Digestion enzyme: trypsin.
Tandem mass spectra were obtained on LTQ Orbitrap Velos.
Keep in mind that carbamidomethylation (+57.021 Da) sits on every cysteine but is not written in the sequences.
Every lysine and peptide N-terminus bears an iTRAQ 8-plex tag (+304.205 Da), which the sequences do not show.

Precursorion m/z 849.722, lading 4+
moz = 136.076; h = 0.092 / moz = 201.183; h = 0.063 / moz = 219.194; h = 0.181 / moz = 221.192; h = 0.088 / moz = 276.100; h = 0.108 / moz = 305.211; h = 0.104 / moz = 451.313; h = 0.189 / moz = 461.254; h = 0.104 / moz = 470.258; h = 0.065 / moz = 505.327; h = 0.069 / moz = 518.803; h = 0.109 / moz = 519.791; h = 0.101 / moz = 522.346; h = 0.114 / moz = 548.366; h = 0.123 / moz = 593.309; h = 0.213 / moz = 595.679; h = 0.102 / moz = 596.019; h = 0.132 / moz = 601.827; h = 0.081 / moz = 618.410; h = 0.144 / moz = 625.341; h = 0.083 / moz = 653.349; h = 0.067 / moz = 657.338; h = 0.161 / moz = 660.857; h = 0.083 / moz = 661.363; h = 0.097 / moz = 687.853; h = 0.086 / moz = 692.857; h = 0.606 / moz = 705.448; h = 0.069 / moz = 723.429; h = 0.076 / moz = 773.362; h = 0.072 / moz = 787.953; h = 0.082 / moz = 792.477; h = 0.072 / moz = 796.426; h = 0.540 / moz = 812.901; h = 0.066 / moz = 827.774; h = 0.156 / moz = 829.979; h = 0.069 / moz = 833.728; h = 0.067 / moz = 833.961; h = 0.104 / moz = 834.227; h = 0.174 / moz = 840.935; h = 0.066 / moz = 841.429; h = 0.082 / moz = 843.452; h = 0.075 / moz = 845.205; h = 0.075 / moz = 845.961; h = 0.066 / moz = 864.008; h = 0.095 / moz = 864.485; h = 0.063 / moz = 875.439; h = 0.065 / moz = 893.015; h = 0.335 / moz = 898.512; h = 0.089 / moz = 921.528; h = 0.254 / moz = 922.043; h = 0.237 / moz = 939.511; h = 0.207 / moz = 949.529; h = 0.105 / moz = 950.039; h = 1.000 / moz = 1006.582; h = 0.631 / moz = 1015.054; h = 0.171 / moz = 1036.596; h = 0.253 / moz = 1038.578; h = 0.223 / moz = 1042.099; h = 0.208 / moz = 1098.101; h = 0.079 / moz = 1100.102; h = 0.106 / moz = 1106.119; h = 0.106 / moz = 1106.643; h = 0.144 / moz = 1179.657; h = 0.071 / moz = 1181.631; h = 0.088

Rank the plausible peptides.
SLLSSM[Oxidation]VM[Oxidation]QALGGPLEETNKFAK
Confidence: confident
Other possibilities: none found

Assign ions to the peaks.
276.100  int M[Oxidation]Q
305.211  intact tag
451.313  y1
505.327  b2
522.346  y2
595.679  y10^3
596.019  y10^3+i
618.410  b3
705.448  b4
723.429  y7^2
787.953  y8^2
792.477  b5
845.205  p-18^4
893.015  y10^2
921.528  y11^2
939.511  b6
950.039  y12^2
1006.582  y13^2
1038.578  b7
1042.099  y14^2
1106.119  y15^2
1179.657  y16^2

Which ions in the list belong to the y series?
y1, y2, y7, y8, y10, y11, y12, y13, y14, y15 and y16.

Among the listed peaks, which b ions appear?
b2, b3, b4, b5, b6 and b7.

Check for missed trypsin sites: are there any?
1: after K20.

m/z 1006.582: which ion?
The signal at m/z 1006.582 is annotated y13^2: the last 13 residues (LGGPLEETNKFAK), charge 2+.